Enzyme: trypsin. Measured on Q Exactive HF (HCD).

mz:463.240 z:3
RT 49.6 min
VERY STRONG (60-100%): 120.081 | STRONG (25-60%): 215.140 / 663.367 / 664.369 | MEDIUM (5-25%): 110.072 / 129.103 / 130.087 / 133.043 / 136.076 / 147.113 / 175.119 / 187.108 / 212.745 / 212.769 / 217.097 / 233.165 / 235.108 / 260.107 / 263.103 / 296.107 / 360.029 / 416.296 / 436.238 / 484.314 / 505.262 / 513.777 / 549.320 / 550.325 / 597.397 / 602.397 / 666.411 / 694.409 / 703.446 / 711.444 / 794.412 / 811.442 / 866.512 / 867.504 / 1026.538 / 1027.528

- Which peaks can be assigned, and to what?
  y(1) +R = 175.119; y(3) +LK = 416.296; y(5) +SV = 602.397; y(6) +T = 703.446; y(7) +Y = 866.512; y(8) +C(cam) = 1026.538; y(8)²⁺ = 513.777; b(2) +FD = 263.103; y(8)-NH3²⁺ = 505.262; a(2) = 235.108; F immonium = 120.081; C(cam) immonium = 133.043; Y immonium = 136.076

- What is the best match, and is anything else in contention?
  FDVC(cam)YTSVLKR
Confidence: 99%
Not ruled out: n/a

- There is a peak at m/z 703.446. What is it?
  Assignment for m/z 703.446: y(6), i.e. the last 6 residues (TSVLKR), charge 1+.